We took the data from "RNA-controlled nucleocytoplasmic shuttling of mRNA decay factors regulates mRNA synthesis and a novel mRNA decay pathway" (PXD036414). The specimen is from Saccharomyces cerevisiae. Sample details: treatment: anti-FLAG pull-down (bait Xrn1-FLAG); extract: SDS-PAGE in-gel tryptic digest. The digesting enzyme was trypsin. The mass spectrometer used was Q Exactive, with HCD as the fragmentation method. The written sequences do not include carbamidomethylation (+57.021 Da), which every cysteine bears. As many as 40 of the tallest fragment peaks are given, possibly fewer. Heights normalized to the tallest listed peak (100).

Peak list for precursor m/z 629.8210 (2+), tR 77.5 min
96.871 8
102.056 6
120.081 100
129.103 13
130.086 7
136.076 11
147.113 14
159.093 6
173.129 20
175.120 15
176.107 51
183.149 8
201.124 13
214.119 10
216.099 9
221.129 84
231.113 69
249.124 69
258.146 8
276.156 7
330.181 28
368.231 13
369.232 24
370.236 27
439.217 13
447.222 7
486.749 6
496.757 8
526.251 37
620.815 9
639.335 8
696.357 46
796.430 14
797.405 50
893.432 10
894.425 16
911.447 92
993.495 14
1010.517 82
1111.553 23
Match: FTVNTGISYEK
Estimated probability: 99%
Close rivals: none in contention
Elemental formula: C57H87N13O19
Matched intensity: 81%
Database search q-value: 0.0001
From protein: Importin subunit beta-4 (KAP123, P40069)
Protein's organism: Saccharomyces cerevisiae
Peak assignments: y_1 at 147.113 | y_2 at 276.156 | y_3 at 439.217 | y_4 at 526.251 | y_5 at 639.335 | y_6 at 696.357 | y_7 at 797.405 | y_8 at 911.447 | y_9 at 1010.517 | b_2 at 249.124 | y_1-18 at 129.103 | y_1-17 at 130.086 | y_2-18 at 258.146 | y_8-18 at 893.432 | y_8-17 at 894.425 | y_8-18(2+) at 447.222 | y_9-17 at 993.495 | y_9-18(2+) at 496.757 | b_2-18 at 231.113 | b_3-18 at 330.181 | a_2 at 221.129 | precursor-18(2+) at 620.815 | internal TV-28 at 173.129 | internal TV at 201.124 | internal VN at 214.119 | internal NT at 216.099 | imm E at 102.056 | imm F at 120.081 | imm Y at 136.076